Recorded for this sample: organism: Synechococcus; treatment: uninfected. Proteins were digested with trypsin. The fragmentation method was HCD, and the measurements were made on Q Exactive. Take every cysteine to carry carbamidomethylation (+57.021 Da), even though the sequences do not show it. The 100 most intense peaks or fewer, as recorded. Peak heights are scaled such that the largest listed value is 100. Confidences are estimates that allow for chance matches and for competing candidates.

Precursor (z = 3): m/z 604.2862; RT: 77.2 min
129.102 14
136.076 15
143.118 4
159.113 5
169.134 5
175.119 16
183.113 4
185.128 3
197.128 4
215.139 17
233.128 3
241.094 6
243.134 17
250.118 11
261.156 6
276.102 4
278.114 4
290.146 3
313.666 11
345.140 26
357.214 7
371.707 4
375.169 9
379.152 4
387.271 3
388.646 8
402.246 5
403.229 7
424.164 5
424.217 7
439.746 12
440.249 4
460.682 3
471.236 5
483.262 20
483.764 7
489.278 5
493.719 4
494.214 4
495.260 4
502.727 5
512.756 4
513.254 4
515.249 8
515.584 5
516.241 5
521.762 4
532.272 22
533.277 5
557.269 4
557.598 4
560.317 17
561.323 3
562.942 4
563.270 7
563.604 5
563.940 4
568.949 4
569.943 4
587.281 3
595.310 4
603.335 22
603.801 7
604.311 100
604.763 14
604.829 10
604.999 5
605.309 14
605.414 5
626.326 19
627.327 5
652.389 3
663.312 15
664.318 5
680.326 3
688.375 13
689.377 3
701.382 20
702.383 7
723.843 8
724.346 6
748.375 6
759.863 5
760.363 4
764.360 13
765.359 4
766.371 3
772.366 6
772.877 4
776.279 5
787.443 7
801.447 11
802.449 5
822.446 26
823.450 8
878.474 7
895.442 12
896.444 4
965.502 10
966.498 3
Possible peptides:
#1 ACEESQAAAAPVPPQER (90%)
PTMs: only the fixed ones
Error: +2.9 ppm
Bond coverage: 3 of 16
Precursor neutral mass: 1809.837 Da
Order taken from the database: A1-A10, P11-V12, P13-E16
Marked peaks: 175.12: y(1) | 626.33: y(5) | 313.67: y(5)++ | 822.45: y(7) | 627.33: y(5) isotope | 823.45: y(7) isotope